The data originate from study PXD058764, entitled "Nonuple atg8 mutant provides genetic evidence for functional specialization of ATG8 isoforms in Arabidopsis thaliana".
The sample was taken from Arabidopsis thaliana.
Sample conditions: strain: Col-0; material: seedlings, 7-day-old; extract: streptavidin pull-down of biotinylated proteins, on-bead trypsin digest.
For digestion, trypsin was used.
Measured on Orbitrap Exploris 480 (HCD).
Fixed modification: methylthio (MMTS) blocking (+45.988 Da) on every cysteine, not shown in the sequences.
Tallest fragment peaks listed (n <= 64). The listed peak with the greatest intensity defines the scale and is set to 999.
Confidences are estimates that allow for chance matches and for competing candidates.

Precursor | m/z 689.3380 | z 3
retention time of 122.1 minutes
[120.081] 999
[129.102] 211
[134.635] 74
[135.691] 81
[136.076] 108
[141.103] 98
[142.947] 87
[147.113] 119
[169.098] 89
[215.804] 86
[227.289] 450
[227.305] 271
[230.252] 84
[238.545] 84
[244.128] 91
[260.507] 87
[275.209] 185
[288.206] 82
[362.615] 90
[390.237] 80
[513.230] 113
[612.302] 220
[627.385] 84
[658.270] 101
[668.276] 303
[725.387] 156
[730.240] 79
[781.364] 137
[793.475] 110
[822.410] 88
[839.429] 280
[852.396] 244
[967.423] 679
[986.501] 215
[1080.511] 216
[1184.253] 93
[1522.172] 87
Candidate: APSQEVLNFLDALCEDKK [0.98]
Modified residues: only the fixed ones; Formula: C89H144N22O30S2; Monoisotopic mass: 2064.9860 Da; Share of listed intensity explained: 68%; Backbone bonds with an ion: 13 of 17; Protein match: Probable alpha,alpha-trehalose-phosphate synthase [UDP-forming] 7 (TPS7, Q9LMI0); Neutral mass: 2064.992 Da; Stretches of unproven order: A1-P2, S3-E5, C14-E15
Peak annotations:
y1	147.11
y2	275.21
y3	390.24
y5	668.28
y6	781.36
y7	852.40
y8	967.42
y9	1080.51
b2	169.10
b5	513.23
b6	612.30
b7	725.39
b8	839.43
b9	986.50
y1-18	129.10
b8-17	822.41
a2	141.10
int. DK	244.13
immonium F	120.08